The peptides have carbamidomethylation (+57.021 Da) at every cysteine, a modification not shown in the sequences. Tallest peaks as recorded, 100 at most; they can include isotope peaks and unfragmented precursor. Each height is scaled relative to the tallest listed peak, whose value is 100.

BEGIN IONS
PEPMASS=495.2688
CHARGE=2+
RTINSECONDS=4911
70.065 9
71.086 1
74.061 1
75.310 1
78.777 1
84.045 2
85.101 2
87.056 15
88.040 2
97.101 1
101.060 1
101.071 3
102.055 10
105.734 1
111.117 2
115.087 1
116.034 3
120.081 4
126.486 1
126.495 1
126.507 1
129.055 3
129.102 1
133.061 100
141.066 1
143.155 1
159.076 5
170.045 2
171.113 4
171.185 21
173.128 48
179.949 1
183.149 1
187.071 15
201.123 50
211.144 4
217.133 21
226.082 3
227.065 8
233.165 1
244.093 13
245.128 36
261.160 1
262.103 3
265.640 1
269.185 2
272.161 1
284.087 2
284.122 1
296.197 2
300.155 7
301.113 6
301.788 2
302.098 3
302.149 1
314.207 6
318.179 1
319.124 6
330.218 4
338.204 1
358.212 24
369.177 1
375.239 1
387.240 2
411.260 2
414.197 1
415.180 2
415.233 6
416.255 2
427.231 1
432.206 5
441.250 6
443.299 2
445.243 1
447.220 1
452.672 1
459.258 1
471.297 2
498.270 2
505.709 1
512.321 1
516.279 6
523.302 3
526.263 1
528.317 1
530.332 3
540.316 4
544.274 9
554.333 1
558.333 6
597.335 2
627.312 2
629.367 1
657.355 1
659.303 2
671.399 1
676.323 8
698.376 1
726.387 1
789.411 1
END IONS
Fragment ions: 70.065 imm(P) | 74.061 a(1) | 84.045 imm(E-H2O) | 87.056 imm(N) | 102.055 imm(E) | 116.034 y(1)-NH3 | 120.081 imm(F) | 133.061 y(1) | 159.076 internal-GE-CO | 171.113 internal-LG | 173.128 a(2) | 183.149 internal-LP-CO | 187.071 internal-GE | 201.123 b(2) | 211.144 internal-LP | 217.133 internal-PF-CO | 233.165 internal-FL-CO | 244.093 y(2)-H2O | 245.128 internal-PF | 261.160 internal-FL | 262.103 y(2) | 296.197 b(3)-H2O | 300.155 internal-LGE | 301.113 y(3)-H2O | 302.098 y(3)-NH3 | 314.207 b(3) | 318.179 internal-FLG | 319.124 y(3) | 358.212 internal-LPF | 411.260 b(4) | 414.197 y(4)-H2O | 415.180 y(4)-NH3 | 415.233 internal-PFLG | 432.206 y(4) | 447.220 internal-FLGE | 471.297 internal-LPFL | 530.332 a(5) | 540.316 b(5)-H2O | 544.274 internal-PFLGE | 558.333 b(5) | 659.303 y(6)-NH3 | 676.323 y(6) | 789.411 y(7)
Hits:
* TVLPFLGEN (99%)
PTMs: none
Chemical formula: C46H72N10O14
Theoretical neutral mass: 988.5229 Da
Mass error: +0.1 ppm
Bonds covered: 7 of 8
Protein: AB hydrolase-1 domain-containing protein (SMACR_04114, A0A8S8ZHP4)
Location: 287-295
Organism: Sordaria macrospora
Neutral mass: 988.523 Da

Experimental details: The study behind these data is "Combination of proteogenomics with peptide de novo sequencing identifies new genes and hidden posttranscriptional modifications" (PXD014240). The sample under study is from Sordaria macrospora. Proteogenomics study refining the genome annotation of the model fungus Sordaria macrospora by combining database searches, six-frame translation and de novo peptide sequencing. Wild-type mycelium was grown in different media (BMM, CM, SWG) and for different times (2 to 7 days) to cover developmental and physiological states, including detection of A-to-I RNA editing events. Digestion was done with trypsin.